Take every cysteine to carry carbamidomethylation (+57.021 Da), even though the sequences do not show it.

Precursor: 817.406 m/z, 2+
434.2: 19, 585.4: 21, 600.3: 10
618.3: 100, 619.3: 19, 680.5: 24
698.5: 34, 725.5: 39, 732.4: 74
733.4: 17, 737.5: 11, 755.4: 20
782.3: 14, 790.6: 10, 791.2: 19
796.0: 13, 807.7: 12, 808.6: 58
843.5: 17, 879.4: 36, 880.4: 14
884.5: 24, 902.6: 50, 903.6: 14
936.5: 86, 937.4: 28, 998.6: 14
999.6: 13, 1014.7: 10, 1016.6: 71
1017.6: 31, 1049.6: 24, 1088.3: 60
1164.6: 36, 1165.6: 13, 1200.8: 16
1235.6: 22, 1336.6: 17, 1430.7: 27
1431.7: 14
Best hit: AILTADLGFNPSN[+0.9840]DGK
Confidence: 90%
Could also be: none
PTMs: deamidation on N13
Calculated monoisotopic mass: 1632.7995 Da
From protein: Ribosome-recycling factor (frr, A0AAC9QXQ1)
Position in protein: 81-96
Explained peaks:
- y6, 618.3
- y9, 936.5
- y7, 732.4
- b10, 1016.6
- precursor-H2O^2, 808.6
- b9, 902.6
- y14^2, 725.5
- y8, 879.4
- y11, 1164.6
- b7, 698.5
- b10 isotope, 1017.6
- y9 isotope, 937.4
- b14, 1430.7
- b7-H2O, 680.5
- b9-H2O, 884.5
- y10, 1049.6
- y12, 1235.6
- b6, 585.4
- b8, 755.4
- y4, 434.2
- y6 isotope, 619.3
- y7 isotope, 733.4
- y13, 1336.6
- b12, 1200.8
- b10-H2O, 998.6
- y15^2, 782.3
- b9 isotope, 903.6
- y8 isotope, 880.4
- y11 isotope, 1165.6
- b8-H2O, 737.5
- y6-H2O, 600.3

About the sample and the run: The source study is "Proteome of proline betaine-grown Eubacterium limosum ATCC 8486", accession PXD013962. The sample was prepared from Eubacterium limosum. Protein cleavage by trypsin. Note that the instrument was Orbitrap Fusion. MS2 resolution: low (0.5 m/z tolerance).